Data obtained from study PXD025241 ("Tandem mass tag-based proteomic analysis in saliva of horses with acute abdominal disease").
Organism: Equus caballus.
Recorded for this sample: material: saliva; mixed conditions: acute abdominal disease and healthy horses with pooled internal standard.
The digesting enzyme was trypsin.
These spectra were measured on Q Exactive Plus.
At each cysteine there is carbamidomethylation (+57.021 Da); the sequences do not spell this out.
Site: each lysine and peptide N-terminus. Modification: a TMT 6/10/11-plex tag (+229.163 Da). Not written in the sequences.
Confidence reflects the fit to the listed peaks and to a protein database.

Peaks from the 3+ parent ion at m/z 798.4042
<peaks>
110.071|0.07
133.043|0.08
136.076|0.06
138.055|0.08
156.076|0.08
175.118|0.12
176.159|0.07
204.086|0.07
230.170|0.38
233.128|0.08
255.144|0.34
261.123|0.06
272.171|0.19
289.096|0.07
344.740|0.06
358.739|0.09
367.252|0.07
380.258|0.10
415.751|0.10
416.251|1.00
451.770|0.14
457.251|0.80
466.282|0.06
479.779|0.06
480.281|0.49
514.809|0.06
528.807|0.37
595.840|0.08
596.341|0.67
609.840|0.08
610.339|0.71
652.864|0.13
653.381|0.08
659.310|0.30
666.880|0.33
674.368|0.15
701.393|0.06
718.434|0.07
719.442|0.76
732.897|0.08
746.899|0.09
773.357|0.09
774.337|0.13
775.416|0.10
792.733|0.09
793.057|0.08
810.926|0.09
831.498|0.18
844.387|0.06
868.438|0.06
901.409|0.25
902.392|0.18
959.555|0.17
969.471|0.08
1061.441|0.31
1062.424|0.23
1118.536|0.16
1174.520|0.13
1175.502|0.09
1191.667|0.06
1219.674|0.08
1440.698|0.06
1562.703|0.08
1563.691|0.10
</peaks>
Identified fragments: y1 175.118 | y2 272.171 | y4 457.251 | y6 659.310 | y7 773.357 | y8 844.387 | y9 901.409 | y10 1061.441 | y11 1174.520 | y15 1562.703 | b2^2 358.739 | b3 831.498 | b3^2 416.251 | b4^2 451.770 | b5 959.555 | b5^2 480.281 | b6^2 528.807 | b7 1219.674 | b7^2 610.339 | b8^2 666.880 | b9^2 746.899 | b11^2 810.926 | y2-NH3 255.144 | precursor-NH3^3 792.733 | int PY-CO 233.128 | int PY 261.123 | int CGA 289.096 | C(cam) immonium 133.043 | Y immonium 136.076 | cleaved tag 230.170
Rank 1: KEDAGPYLCGANSDGQPR [0.99]
Mods: only the fixed ones
Monoisotopic mass: 2392.1847 Da
Mass error: +2.5 ppm
Share of listed intensity explained: 62%
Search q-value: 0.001